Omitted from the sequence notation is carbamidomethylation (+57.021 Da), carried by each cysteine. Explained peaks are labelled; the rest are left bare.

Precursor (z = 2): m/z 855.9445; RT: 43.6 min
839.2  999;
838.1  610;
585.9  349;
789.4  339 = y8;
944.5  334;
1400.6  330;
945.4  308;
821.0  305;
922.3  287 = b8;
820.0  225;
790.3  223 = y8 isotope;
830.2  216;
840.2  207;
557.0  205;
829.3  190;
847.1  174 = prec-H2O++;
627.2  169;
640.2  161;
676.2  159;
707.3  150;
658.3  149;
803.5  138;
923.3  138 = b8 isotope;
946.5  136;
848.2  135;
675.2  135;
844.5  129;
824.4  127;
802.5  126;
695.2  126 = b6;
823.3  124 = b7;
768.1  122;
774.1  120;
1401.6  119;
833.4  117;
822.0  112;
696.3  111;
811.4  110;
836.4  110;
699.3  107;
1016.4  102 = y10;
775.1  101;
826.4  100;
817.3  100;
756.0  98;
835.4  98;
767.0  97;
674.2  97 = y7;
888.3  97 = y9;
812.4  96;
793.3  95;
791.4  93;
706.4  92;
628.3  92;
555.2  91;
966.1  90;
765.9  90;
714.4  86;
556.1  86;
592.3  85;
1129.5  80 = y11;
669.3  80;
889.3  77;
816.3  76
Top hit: AHLMEIQVN[Deamidated]GGTIAQK (25%) or AHLMEIQINGGTIADK (15%) or AHLMEIQVNGGTIAQ[Deamidated]K (10%)

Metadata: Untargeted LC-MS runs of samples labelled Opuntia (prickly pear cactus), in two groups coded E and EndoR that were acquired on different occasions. The protein sample was treated with trypsin for digestion. Fragmentation was done with CID. Fragment m/z values are accurate only to about 0.5.